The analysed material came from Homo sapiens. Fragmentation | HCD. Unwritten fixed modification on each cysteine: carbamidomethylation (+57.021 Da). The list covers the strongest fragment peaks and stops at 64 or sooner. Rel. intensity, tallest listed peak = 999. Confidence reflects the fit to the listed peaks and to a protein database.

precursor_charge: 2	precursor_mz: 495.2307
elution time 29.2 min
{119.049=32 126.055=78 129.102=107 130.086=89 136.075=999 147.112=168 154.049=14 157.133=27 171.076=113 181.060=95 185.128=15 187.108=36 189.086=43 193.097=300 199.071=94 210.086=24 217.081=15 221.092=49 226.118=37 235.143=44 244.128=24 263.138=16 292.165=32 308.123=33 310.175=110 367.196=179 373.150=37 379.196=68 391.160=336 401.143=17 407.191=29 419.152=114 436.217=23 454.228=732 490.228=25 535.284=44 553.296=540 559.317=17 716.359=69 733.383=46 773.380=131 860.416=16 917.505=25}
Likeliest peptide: ESGYVSGYK, 0.99
Error: -3.4 ppm
Intensity explained: 81%
Backbone bonds with an ion: 8 of 8
Protein match: Tubulin polymerization-promoting protein (TPPP, O94811)
Taxon: Homo sapiens
Measured neutral mass: 988.447 Da
Identified fragments: 129.102 = y1-H2O; 130.086 = y1-NH3; 136.075 = Y immonium; 147.112 = y1; 187.108 = int VS; 189.086 = a2; 193.097 = int GY-CO; 199.071 = b2-H2O; 217.081 = b2; 221.092 = int GY; 226.118 = int VSG-H2O; 235.143 = int YV-CO; 244.128 = int VSG; 263.138 = int YV; 292.165 = y2-H2O; 308.123 = int SGY; 310.175 = y2; 367.196 = y3; 407.191 = int SGYV; 419.152 = b4-H2O; 436.217 = y4-H2O; 454.228 = y4; 535.284 = y5-H2O; 553.296 = y5; 716.359 = y6; 773.380 = y7; 860.416 = y8